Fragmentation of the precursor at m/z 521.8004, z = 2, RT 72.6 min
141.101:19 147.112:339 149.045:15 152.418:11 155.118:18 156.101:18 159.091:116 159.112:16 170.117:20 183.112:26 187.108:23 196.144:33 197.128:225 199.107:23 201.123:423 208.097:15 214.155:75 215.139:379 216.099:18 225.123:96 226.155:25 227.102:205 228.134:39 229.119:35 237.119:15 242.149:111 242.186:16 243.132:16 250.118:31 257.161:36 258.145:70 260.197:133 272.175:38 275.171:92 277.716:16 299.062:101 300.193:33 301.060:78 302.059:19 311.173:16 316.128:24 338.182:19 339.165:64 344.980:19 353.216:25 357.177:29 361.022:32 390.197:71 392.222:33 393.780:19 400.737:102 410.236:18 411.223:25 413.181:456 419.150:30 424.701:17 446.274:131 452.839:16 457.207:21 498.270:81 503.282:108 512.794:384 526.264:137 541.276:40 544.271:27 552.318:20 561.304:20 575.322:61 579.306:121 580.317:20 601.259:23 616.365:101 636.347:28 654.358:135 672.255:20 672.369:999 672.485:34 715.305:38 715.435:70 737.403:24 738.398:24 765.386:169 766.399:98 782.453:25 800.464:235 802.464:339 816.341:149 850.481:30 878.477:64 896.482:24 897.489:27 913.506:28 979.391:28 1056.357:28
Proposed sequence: EIKPEWLK (confident, 99%)
PTMs: none
Calculated monoisotopic mass: 1041.5859 Da
Error: +0.4 ppm
Share of listed intensity explained: 57%
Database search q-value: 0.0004
Organism: Bdellovibrio bacteriovorus
Observed mass: 1041.586 Da
Residues the ladder does not order: E1-I2
Fragment ions: 147.112 is y1, 260.197 is y2, 446.274 is y3, 575.322 is y4, 672.369 is y5, 800.464 is y6, 400.737 is y6^2, 243.132 is b2, 896.482 is b7, 242.186 is y2-H2O, 654.358 is y5-H2O, 782.453 is y6-H2O, 392.222 is y6-NH3^2, 225.123 is b2-H2O, 353.216 is b3-H2O, 579.306 is b5-H2O, 765.386 is b6-H2O, 878.477 is b7-H2O, 215.139 is a2, 512.794 is parent-H2O^2, 199.107 is int(PE-CO), 226.155 is int(KP), 227.102 is int(PE), 316.128 is int(EW), 413.181 is int(PEW), 526.264 is int(PEWL), 541.276 is int(KPEW), 159.091 is W immonium, 897.489 is b7 M+1
Another precursor seems to contribute: IQSVLLDQK (2+), giving 242.149 is b2, 275.171 is y2, 390.197 is y3, 503.282 is y4, 616.365 is y5, 715.435 is y6, 802.464 is y7

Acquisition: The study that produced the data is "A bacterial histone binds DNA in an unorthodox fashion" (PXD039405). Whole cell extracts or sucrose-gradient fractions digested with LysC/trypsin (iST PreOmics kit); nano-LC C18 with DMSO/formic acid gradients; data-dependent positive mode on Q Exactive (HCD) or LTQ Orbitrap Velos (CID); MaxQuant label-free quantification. Sample conditions: organism: Bdellovibrio bacteriovorus; material: cells; extract: whole cell extract; method: Q Exactive, HCD, 120 min gradient. Proteolysis was carried out with trypsin. Acquired with HCD fragmentation.